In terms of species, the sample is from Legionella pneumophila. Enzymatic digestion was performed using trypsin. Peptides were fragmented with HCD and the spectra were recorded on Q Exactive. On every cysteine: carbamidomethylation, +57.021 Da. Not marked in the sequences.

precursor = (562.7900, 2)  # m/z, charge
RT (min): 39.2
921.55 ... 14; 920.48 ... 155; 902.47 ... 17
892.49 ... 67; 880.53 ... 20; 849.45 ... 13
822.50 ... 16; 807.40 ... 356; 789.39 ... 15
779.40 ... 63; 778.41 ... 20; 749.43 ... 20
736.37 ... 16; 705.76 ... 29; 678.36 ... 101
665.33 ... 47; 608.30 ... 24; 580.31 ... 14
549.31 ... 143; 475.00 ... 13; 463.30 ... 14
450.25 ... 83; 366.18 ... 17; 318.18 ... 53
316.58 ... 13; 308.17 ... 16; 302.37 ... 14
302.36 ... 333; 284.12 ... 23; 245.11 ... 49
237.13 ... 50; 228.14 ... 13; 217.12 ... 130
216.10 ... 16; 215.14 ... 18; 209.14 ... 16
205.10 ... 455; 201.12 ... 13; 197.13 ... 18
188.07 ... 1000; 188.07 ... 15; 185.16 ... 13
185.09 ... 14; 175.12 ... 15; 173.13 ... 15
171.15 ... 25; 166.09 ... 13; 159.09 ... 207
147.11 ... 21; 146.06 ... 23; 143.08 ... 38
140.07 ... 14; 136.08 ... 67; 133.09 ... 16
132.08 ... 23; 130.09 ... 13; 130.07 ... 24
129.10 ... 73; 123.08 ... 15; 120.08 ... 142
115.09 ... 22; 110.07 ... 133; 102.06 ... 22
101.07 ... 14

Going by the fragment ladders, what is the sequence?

The neutral mass is 1123.565 Da for the 2+ precursor at m/z 562.7900.

b series, reading in from the N-terminus, initial value a proton (1.007):
b2 143.08: +142.07 = a mass that would fit A + A
b? 450.25: +307.17 = an unread stretch
b? 549.31: +99.06 = V
b? 678.36: +129.05 = E
b? 807.40: +129.04 = E
b? 920.48: +113.08 = L/I
From the final b ion to the whole peptide (MH+ minus water): 186.08 = W

Together the steps give <gap 142.07><gap 307.17>VEELW, with each open stretch written as its mass. L is written for L/I.

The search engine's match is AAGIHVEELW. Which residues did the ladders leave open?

- AA: calculated 142.074, observed 142.07
- GIH: calculated 307.164, observed 307.17
Total: 1123.566 Da calculated, 1123.565 Da from the precursor.

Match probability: 99%
Matched peaks:
  205.10 y1
  807.40 b8
  159.09 imm(W)
  920.48 b9
  549.31 b6
  110.07 imm(H)
  678.36 b7
  450.25 b5
  892.49 a9
  779.40 a8
  318.18 y2
  143.08 b2
  115.09 a2
  102.06 imm(E)
  902.47 b9-18
  366.18 int. HVE
  308.17 int. GIH
  789.39 b8-18